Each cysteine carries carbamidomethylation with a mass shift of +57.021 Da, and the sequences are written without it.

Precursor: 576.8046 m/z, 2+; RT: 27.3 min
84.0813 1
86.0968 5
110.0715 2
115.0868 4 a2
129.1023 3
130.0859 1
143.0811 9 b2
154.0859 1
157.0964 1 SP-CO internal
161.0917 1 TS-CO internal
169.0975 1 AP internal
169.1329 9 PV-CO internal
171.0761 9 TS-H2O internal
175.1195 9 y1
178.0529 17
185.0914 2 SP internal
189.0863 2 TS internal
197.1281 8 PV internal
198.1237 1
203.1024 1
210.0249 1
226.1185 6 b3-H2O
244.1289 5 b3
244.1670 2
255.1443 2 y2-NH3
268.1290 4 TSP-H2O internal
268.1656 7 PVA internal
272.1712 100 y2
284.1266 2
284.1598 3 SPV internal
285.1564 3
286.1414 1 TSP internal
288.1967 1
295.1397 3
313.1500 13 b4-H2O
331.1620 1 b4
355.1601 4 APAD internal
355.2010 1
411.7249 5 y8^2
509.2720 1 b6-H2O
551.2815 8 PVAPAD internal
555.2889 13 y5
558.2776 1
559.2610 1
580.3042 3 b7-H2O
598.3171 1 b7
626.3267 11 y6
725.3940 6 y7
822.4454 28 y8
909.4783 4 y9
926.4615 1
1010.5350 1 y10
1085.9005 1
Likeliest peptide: AATSPVAPADPR
Confidence: confident, 99%
Formula: C49H81N15O17
Precursor error: +1.0 ppm
Matched intensity: 85%
Backbone bonds with an ion: 8 of 11
Protein: Glutathione hydrolase proenzyme (RAM_14045, A0A9R0NV79)
Measured neutral mass: 1151.595 Da

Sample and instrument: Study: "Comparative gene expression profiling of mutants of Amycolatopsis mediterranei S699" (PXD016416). Species of origin: Amycolatopsis mediterranei S699. Proteome profiling compares wild type Amycolatopsis mediterranei S699 with the mutant DCO#34, which produces 24-desmethylrifamycin B, at 42 h and 96 h of growth to study how rifamycin and its analog are made. A strain that does not produce the analog serves as negative control. The sample: material: cells. Proteins were subjected to digestion with trypsin. Run on Q Exactive.